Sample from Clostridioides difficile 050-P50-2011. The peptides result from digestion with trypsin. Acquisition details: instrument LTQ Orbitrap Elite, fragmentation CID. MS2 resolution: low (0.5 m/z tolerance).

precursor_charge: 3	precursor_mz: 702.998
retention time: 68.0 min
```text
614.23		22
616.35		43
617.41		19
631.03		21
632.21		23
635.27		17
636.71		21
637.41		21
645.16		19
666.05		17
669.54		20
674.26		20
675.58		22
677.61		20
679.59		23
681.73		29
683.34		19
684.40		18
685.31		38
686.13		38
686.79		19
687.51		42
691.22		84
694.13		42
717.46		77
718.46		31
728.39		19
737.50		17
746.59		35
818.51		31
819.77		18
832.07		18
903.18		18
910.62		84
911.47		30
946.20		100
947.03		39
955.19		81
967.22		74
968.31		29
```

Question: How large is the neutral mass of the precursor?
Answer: In daltons, 2105.972, from (m/z − 1.00728) × 3.

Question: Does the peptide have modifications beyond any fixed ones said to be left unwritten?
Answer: Yes; oxidation on M9.

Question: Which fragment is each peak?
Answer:
- 616.35: y5
- 717.46: y6
- 679.59: y11 2+
- 818.51: y13 2+
- 955.19: y15 2+
- 635.27: b5
- 614.23: b10 2+
- 746.59: b12 2+
- 910.62: b15 2+
- 967.22: b16 2+
- 617.41: y5 M+1
- 718.46: y6 M+1

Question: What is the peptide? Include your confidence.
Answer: VVSWYDNEM(+15.99)SYTSQLIR
Reliability: 0.99

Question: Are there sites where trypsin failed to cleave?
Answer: None.

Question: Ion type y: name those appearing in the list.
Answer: y5, y6, y11, y13 and y15.